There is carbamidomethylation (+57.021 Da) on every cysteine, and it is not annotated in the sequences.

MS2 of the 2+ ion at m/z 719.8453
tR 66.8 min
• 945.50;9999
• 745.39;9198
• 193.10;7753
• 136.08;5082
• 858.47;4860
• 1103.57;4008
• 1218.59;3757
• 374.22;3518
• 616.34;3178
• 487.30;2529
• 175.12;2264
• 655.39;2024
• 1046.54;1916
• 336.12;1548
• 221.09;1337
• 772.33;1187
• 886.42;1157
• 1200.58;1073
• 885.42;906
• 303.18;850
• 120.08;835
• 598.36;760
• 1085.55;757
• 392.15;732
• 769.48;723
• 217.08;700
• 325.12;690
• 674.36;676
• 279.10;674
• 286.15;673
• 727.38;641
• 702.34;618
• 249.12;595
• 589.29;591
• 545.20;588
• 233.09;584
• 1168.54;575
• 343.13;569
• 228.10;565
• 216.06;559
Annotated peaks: 175.12 -> y1+ +R, 303.18 -> y2+ +Q, 374.22 -> y3+ +A, 487.30 -> y4+ +I, 616.34 -> y5+ +E, 745.39 -> y6+ +E, 858.47 -> y7+ +I, 945.50 -> y8+ +S, 1046.54 -> y9+ +T, 1103.57 -> y10+ +G, 1218.59 -> y11+ +D, 221.09 -> b2+ +GY, 336.12 -> b3+ +D, 286.15 -> y2-NH3+, 727.38 -> y6-H2O+, 1085.55 -> y10-H2O+, 1200.58 -> y11-H2O+, 193.10 -> a2+, 279.10 -> internal YD, 136.08 -> Y immonium
Suggested sequence: GYDGTSIEEIAQR - 99%
Elemental formula: C60H95N17O24 | Monoisotopic mass: 1437.6736 Da | Cleavages seen: 11 of 12 | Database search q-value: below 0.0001 | Neutral mass: 1437.676 Da

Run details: In terms of species, the sample is from Mycobacterium tuberculosis H37Rv. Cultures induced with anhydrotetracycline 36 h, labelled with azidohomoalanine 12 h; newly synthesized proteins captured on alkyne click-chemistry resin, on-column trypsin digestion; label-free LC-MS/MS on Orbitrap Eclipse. Digestion was done with trypsin. Data acquired on Orbitrap Eclipse.